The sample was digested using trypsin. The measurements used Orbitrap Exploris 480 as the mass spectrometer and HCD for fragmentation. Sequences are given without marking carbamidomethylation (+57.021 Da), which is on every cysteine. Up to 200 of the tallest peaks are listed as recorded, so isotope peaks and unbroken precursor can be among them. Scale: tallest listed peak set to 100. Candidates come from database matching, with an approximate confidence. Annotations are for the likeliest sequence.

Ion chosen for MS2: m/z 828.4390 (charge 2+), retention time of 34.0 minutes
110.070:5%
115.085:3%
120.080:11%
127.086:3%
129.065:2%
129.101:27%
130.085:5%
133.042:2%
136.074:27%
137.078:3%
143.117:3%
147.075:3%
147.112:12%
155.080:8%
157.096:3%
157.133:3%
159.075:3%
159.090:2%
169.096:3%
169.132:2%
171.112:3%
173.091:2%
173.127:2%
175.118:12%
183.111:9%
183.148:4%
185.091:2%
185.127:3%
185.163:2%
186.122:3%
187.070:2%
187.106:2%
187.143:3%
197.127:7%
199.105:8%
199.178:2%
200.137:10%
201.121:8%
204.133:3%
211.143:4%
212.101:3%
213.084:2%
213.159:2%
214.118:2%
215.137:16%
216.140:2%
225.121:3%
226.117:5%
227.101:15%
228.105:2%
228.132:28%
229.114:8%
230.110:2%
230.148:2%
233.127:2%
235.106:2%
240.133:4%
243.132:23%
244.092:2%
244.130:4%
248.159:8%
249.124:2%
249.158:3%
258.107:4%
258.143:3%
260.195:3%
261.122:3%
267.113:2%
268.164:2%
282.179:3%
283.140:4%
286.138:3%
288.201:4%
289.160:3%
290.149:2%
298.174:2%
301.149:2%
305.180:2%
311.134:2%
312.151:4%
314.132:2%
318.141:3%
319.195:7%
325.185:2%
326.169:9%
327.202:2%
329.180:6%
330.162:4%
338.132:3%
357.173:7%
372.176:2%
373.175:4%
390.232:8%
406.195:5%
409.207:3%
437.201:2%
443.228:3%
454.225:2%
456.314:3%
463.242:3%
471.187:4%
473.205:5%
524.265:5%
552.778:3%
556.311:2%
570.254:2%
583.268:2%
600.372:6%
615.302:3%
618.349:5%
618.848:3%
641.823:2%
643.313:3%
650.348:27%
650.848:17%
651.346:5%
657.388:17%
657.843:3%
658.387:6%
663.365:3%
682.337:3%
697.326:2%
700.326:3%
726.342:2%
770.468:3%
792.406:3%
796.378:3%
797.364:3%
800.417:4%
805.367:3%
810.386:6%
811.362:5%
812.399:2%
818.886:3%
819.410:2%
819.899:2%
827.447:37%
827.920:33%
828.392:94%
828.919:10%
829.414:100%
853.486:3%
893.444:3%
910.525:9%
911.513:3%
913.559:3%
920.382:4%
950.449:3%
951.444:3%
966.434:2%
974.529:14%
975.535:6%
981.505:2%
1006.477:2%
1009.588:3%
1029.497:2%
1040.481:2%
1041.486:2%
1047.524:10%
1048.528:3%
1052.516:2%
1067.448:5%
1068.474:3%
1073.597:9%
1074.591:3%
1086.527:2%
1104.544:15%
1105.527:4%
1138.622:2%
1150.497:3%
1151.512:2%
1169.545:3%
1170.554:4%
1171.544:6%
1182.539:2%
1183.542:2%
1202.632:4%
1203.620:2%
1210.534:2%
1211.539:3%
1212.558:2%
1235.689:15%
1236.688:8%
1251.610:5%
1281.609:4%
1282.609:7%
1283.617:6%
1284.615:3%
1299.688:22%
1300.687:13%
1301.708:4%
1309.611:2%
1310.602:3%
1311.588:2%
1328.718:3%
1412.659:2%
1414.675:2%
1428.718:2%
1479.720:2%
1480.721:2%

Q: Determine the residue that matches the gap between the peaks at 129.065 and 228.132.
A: The match is valine (V): gap 99.067, residue mass 99.068.

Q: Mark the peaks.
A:
ion	m/z
y1+ +K	147.112
y2+ +T	248.159
y3+ +A	319.195
y4+ +A	390.232
y6+ +PI	600.372
y7+ +G	657.388
y8+ +L	770.468
y10+ +M[Oxidation]G	974.529
y11+ +V	1073.597
y12+ +E	1202.632
y13+ +P	1299.688
y13++	650.348
y14+ +E	1428.718
b2+ +AG	129.065
b3+ +V	228.132
b4+ +E	357.173
b5+ +P	454.225
b6+ +E	583.268
b7+ +V	682.337
y1-H2O+	129.101
y1-NH3+	130.085
y2-H2O+	230.148
y10-CH4SO+	910.525
y13-CH4SO+	1235.689
y13-CH4SO++	618.349
b8-H2O+	811.362
a3+	200.137
a4+	329.180
internal LGP	268.164
internal PIA	282.179
internal GVE	286.138
internal GLGP	325.185
internal VEP	326.169
internal PEVM[Oxidation]	473.205
y13-CH4SO++ isotope	618.848
y13++ isotope	650.848
y13++ 2nd isotope	651.346
y7+ isotope	658.387
y10+ isotope	975.535
y11+ isotope	1074.591
y13-CH4SO+ isotope	1236.688
y13+ isotope	1300.687

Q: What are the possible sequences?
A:
- AGVEPEVM[Oxidation]GLGPIAATK - confident, 99%

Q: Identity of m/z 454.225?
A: The peak at m/z 454.225 comes from b5+, that is, the first 5 residues (AGVEP), charge 1+.

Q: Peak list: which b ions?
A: b2, b3, b4, b5, b6 and b7.

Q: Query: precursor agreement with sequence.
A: That is an error of +2.1 ppm, since the calculated m/z is 828.4373.